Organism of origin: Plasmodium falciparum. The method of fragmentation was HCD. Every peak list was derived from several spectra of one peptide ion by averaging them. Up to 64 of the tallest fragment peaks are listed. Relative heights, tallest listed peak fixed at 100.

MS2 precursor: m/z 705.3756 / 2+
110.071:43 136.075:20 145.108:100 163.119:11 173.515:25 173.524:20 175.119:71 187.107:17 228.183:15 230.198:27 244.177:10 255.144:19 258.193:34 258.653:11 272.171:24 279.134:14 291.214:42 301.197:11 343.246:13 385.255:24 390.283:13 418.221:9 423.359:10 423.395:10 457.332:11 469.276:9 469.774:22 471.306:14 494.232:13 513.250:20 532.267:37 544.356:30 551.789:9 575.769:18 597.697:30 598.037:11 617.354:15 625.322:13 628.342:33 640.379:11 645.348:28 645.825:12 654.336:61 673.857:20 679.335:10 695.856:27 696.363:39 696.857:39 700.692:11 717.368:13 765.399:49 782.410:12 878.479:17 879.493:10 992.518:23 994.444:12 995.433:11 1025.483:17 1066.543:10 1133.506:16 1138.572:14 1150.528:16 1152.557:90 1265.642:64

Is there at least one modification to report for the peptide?
Yes, the peptide bears an iTRAQ 4-plex tag on the N-terminus and carbamidomethylation on C2.

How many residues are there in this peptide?
10 residues in total.

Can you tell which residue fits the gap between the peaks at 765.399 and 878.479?
With a residue mass of 113.084, leucine or isoleucine (L/I) matches the gap of 113.080.

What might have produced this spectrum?
* (itraq4)-IC(cam)NIHNELPR - confident, 99%

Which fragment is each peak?
y1 175.119, y2 272.171, y3 385.255, y5 628.342, y6 765.399, y7 878.479, y8 992.518, y9 1152.557, b1 258.193, b2 418.221, b3 532.267, b4 645.348, b5 782.410, b7 1025.483, b7^2 513.250, b8 1138.572, y2-17 255.144, a1 230.198, a4 617.354, precursor-18^2 696.363, precursor-17^2 696.857, internal IHNE 494.232, Imm-H 110.071, whole tag 145.108, y7 13C 879.493

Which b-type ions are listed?
b1, b2, b3, b4, b5, b7 and b8.

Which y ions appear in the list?
y1, y2, y3, y5, y6, y7, y8 and y9.

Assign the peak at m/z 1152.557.
m/z 1152.557 is labelled y9, which refers to the last 9 residues (CNIHNELPR), charge 1+.